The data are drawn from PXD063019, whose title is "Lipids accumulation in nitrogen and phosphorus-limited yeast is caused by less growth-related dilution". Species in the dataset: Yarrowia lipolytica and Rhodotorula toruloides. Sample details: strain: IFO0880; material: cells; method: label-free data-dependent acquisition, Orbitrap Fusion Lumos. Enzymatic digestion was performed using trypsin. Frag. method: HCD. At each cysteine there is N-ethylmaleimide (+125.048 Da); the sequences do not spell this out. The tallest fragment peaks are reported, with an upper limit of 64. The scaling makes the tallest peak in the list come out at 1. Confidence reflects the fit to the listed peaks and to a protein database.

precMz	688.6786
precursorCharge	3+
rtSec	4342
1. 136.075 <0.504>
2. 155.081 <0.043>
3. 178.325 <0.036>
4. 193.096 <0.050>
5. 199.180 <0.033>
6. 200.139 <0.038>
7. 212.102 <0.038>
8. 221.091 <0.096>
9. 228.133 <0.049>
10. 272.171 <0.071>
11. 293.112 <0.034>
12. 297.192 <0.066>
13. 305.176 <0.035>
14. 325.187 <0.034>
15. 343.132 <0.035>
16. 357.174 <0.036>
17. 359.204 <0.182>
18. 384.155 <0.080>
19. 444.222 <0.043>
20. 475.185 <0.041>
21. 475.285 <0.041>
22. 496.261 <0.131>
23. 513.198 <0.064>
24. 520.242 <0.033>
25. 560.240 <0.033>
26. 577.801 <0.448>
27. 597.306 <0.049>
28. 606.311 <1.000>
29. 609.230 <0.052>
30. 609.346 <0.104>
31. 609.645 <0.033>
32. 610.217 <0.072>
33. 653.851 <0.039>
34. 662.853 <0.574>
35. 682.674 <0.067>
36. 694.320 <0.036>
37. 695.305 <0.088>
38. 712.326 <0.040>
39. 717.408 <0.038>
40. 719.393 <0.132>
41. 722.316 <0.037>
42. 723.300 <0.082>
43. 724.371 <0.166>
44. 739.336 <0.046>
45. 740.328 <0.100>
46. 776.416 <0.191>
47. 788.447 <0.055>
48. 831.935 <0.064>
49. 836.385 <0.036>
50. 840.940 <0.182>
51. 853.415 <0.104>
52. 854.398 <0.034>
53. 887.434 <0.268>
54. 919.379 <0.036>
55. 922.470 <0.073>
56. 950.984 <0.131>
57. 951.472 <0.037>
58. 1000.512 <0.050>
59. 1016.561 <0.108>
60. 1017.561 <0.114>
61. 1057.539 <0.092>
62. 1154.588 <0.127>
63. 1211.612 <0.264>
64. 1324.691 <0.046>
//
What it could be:
#1 YGYQ(deam)NLIGPGLYDIHSPR (99%)
Modifications: deamidation on Q4
Elemental formula: C95H138N24O28
Precursor error: +1.3 ppm
Explained intensity: 87%
Bonds covered: 16 of 17
Organism: Rhodotorula toruloides
Neutral mass: 2063.014 Da
Residues the ladder does not order: P17-R18
Fragment ions: 136.08 is immonium Y | 155.08 is internal-GP | 193.10 is a2 | 200.14 is internal-NL-CO | 212.10 is internal-GPG | 221.09 is b2 | 228.13 is internal-NL | 272.17 is y2 | 293.11 is internal-YQ(deam) | 305.18 is y5++ | 325.19 is internal-IGPG | 357.17 is internal-Q(deam)NL | 359.20 is y3 | 384.16 is b3 | 444.22 is y7++ | 496.26 is y4 | 513.20 is b4 | 520.24 is internal-YQ(deam)NL | 577.80 is y10++ | 597.31 is y11-H2O++ | 606.31 is y11++ | 609.23 is b5-H2O | 609.35 is y5 | 610.22 is b5-NH3 | 653.85 is y12-H2O++ | 662.85 is y12++ | 682.67 is precursor-H2O+++ | 712.33 is a6 | 719.39 is y13++ | 722.32 is b6-H2O | 723.30 is b6-NH3 | 724.37 is y6 | 740.33 is b6 | 776.42 is y14++ | 831.94 is y15-H2O++ | 836.39 is b7-NH3 | 840.94 is y15++ | 853.42 is b7 | 887.43 is y7 | 922.47 is y16++ | 950.98 is y17++ | 1000.51 is y8 | 1057.54 is y9 | 1154.59 is y10 | 1211.61 is y11 | 1324.69 is y12